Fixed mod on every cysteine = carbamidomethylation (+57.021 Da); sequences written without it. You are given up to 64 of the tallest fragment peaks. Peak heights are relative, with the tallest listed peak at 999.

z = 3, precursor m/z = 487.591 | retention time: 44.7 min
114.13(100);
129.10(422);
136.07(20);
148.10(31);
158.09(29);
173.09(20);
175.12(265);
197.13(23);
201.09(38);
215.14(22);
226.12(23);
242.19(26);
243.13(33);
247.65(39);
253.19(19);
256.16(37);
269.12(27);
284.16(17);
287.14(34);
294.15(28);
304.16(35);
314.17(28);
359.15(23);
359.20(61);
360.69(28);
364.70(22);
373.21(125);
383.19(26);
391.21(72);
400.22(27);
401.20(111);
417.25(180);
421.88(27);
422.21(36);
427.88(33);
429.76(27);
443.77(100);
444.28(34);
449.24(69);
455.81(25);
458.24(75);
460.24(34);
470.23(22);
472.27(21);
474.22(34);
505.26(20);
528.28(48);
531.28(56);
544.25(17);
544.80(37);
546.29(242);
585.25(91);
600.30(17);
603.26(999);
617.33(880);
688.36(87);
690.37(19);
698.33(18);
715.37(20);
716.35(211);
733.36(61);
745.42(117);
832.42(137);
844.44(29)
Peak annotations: none
Leading candidate: unknown
Precursor neutral mass: 1459.751 Da

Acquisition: The sample derives from Mus musculus. Conditions of this sample: strain: C57BL/6; material: primary cortical neurons (embryonic, 7 days in vitro); medium: neurobasal medium with B27; extract: N-terminal peptide enrichment (TAILS); fraction: fraction 1. Peptides were produced with trypsin as the protease. The instrument in this experiment was LTQ Orbitrap; ions were fragmented by HCD.